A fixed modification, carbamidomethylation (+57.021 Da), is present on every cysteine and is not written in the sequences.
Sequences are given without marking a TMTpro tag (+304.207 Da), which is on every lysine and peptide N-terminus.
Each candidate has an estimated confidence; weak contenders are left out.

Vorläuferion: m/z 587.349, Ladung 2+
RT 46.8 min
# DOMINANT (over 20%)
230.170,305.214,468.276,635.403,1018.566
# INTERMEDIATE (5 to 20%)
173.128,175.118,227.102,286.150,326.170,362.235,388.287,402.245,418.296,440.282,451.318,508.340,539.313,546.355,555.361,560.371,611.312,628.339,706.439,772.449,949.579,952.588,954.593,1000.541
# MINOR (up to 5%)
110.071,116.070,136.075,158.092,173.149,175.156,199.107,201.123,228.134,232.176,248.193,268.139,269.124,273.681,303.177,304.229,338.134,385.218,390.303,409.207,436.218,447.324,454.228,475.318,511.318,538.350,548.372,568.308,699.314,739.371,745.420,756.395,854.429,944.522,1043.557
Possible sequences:
1. LQPEVQR: very high
Molecular formula: C45[13C]7H89N13[15N]2O15
Explained intensity: 24%
Cleavages seen: 5 of 6
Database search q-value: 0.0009
Organism: Mus musculus
Order taken from the database: P3-E4
Peak labels: 158.092 is y1-NH3, 175.118 is y1, 286.150 is y2-NH3, 303.177 is y2, 305.214 is intact tag, 385.218 is y3-NH3, 390.303 is a1, 402.245 is y3, 418.296 is b1, 546.355 is b2, 611.312 is y5-NH3, 628.339 is y5, 739.371 is y6-NH3, 756.395 is y6, 772.449 is b4

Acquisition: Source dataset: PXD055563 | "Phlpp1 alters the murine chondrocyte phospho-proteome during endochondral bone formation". Sample species: Mus musculus. The sample: material: chondrocytes; extract: total protein (unenriched); fraction: 12. Digestion protease: trypsin. These spectra were measured on Orbitrap Fusion Lumos.